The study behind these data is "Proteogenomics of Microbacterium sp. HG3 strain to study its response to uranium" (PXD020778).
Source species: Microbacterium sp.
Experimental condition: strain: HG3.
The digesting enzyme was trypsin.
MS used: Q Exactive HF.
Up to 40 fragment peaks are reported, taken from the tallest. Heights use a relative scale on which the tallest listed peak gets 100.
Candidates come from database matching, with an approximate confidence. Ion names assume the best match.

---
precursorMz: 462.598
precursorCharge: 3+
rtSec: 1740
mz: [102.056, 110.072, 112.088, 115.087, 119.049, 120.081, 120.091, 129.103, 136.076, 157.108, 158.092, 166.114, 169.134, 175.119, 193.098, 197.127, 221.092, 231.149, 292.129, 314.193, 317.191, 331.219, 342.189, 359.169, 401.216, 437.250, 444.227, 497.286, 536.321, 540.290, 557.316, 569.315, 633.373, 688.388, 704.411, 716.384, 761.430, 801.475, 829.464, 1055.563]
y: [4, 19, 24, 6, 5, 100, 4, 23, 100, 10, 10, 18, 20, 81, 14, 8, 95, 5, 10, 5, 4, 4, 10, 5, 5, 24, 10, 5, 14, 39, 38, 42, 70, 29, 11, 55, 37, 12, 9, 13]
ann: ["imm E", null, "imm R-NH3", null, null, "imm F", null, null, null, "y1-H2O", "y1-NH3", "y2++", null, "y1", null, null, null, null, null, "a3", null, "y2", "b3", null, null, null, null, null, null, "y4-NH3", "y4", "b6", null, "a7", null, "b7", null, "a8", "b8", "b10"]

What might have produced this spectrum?
RNALGGFLPERR - 99%